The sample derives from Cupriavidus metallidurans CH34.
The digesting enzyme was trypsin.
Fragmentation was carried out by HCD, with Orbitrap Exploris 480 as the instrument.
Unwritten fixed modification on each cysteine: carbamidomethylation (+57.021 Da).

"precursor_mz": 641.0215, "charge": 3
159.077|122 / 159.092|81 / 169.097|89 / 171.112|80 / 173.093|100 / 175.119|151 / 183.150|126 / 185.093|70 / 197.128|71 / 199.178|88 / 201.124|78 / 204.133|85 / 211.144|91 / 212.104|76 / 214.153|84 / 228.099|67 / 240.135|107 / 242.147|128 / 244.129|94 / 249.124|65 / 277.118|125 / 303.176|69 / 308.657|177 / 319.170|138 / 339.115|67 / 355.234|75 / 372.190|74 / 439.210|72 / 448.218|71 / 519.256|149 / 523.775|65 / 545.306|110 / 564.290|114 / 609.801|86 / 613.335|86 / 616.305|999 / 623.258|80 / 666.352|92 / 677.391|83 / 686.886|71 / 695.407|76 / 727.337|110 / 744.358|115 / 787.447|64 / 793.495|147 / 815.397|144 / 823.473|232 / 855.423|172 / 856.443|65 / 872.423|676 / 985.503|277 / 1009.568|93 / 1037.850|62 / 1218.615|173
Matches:
  EKNPLIQIIGAQPAEGSR, 99%
Mods: none | Elemental formula: C83H141N25O27 | Calculated monoisotopic mass: 1920.0429 Da | Error: -0.1 ppm | Matched intensity: 58% | Bonds covered: 12 of 17 | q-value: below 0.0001 | Neutral mass: 1920.043 Da
Fragment matches:
  169.097 internal-PA
  171.112 internal-IG
  175.119 y1
  183.150 internal-PL-CO
  211.144 internal-PL
  212.104 internal-NP
  240.135 b2-H2O
  308.657 y6++
  319.170 y3
  355.234 internal-LIQ
  372.190 b3
  448.218 y4
  519.256 y5
  616.305 y6
  677.391 b6-H2O
  695.407 b6
  727.337 y7-NH3
  744.358 y7
  815.397 y8
  823.473 b7
  872.423 y9
  985.503 y10